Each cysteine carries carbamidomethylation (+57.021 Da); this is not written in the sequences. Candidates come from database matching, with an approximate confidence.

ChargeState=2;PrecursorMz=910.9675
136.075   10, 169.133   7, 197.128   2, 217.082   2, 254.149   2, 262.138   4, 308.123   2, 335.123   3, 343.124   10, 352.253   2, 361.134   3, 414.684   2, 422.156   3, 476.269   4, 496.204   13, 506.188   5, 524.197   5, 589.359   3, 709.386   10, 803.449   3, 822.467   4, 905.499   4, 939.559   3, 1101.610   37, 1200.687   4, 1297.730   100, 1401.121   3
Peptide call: TDSGYPVGLQDVITIDK
Certainty: confident, 99%
Mods: none
Monoisotopic mass: 1819.9204 Da
Error: +0.0 ppm
Share of listed intensity explained: 87%
Neutral mass: 1819.920 Da
Fragment assignments:
136.075 immonium Y
169.133 int. PV-28
197.128 int. PV
217.082 b2
254.149 int. PVG
262.138 y2
308.123 int. SGY
343.124 b4-18
361.134 b4
476.269 y4
496.204 a5
506.188 b5-18
524.197 b5
589.359 y5
803.449 y7
1101.610 y10
1200.687 y11
1297.730 y12

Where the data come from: The biological source of the sample is Paramecium tetraurelia. Proteolysis: trypsin. Which instrument? timsTOF Pro 2.